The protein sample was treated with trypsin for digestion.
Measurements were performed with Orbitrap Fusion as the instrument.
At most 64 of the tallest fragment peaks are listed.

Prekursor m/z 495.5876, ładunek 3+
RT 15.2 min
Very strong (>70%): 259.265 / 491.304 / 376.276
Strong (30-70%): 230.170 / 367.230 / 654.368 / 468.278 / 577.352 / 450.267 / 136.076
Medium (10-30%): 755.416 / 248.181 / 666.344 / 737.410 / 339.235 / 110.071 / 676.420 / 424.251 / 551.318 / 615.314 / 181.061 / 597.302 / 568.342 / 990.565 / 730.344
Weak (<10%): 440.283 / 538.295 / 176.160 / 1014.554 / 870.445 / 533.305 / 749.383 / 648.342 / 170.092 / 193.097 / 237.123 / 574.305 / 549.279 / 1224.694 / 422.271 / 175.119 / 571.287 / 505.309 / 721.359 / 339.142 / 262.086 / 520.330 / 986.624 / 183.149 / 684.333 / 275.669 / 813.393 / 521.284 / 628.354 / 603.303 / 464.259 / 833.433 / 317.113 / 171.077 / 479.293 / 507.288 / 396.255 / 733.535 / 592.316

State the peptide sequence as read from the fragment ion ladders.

A precursor at m/z 495.5876 with charge 3+ means a neutral mass of 1483.741 Da.

y ladder from the C-terminus, baseline water + proton = 19.018:
y1 376.276: +357.258 = K(+229.16)
y2 491.304: +115.028 = D
y3 654.368: +163.064 = Y
y4 755.416: +101.048 = T
y5 870.445: +115.029 = a gap consistent with D
Delta mass, final y ion to intact peptide (MH+): 614.30 = an unassigned stretch

b series, reading in from the N-terminus, initial value a proton (1.007):
b1 367.230: +366.223 = H with the terminal +229.16
b2 468.278: +101.048 = T
b3 615.314: +147.036 = M(+15.99)
b4 730.344: +115.030 = a gap consistent with D

Putting the steps together: (tmt)-HTM(ox)<gap 115.030>TYDK(tmt). This is not a full sequence.

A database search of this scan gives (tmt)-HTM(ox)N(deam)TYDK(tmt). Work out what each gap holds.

The gap of 115.030 is N(deam), calculated 115.027.
The whole peptide comes to 1483.738 Da, against 1483.741 measured.

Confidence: near certain
Annotation:
mz,ion
376.276,y1
491.304,y2
654.368,y3
755.416,y4
870.445,y5
367.230,b1
468.278,b2
615.314,b3
730.344,b4
737.410,y4-H2O
450.267,b2-H2O
551.318,b3-CH4SO
597.302,b3-H2O
666.344,b4-CH4SO
339.235,a1
440.283,a2
110.071,immonium H
136.076,immonium Y
230.170,intact tag